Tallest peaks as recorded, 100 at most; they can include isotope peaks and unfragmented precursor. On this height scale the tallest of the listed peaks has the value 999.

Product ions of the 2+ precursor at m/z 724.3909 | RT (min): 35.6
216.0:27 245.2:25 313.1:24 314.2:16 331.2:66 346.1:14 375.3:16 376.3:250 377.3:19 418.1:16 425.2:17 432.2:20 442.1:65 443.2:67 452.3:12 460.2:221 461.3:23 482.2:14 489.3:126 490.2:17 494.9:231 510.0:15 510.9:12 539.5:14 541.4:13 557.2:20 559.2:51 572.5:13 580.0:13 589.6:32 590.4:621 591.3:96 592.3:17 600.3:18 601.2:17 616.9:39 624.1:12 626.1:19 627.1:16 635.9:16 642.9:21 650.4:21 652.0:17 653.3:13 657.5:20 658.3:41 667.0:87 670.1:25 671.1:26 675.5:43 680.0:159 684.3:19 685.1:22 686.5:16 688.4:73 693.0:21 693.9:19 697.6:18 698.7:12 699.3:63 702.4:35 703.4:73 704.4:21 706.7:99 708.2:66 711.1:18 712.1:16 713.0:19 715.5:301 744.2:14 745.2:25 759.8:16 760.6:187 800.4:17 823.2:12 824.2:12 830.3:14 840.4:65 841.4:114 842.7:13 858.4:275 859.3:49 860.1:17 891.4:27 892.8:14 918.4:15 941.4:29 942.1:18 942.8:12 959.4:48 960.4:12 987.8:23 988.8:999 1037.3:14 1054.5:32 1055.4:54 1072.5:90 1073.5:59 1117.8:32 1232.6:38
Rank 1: NTDEPMGITLK[+229.1629] (near certain, 99%)
Mods: a TMT 6/10/11-plex tag on K11
Intensity explained: 74%
Protein match: Peripheral plasma membrane protein CASK (CASK, O14936)
Position in protein: 496-506
Organism: Homo sapiens
Peaks accounted for: 988.8 y7 | 590.4 y3 | 715.5 precursor-H2O^2 | 858.4 b8 | 376.3 y1 | 494.9 y7^2 | 460.2 b4 | 760.6 y5 | 489.3 y2 | 841.4 b8-NH3 | 591.3 y3 iso1 | 1072.5 b10 | 703.4 y4 | 688.4 b6 | 443.2 b4-NH3 | 331.2 b3 | 442.1 b4-H2O | 840.4 b8-H2O | 1073.5 b10 iso1 | 1055.4 b10-NH3 | 859.3 b8 iso1 | 959.4 b9 | 616.9 y9^2 | 1232.6 y9 | 1054.5 b10-H2O | 1117.8 y8 | 941.4 b9-H2O | 216.0 b2 | 745.2 b7 | 313.1 b3-H2O | 461.3 b4 iso1 | 704.4 y4 iso1 | 377.3 y1 iso1 | 490.2 y2 iso1 | 960.4 b9 iso1

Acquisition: The biological source of the sample is Homo sapiens. The study maps proteins near the angiotensin II type 1 receptor (AT1R) after stimulation with six ligands of different bias (full agonist, partial agonist, G protein-biased and beta-arrestin-biased agonists) at 90 s, 10 min and 60 min, using APEX peroxidase proximity labeling in receptor-overexpressing cells. Biotinylated proteins were enriched and quantified by multiplexed TMT proteomics, with four independent experiments per time point. The digest was prepared with trypsin. Fragmentation mode: CID. Fragments were measured at unit resolution, so match them within 0.5 m/z.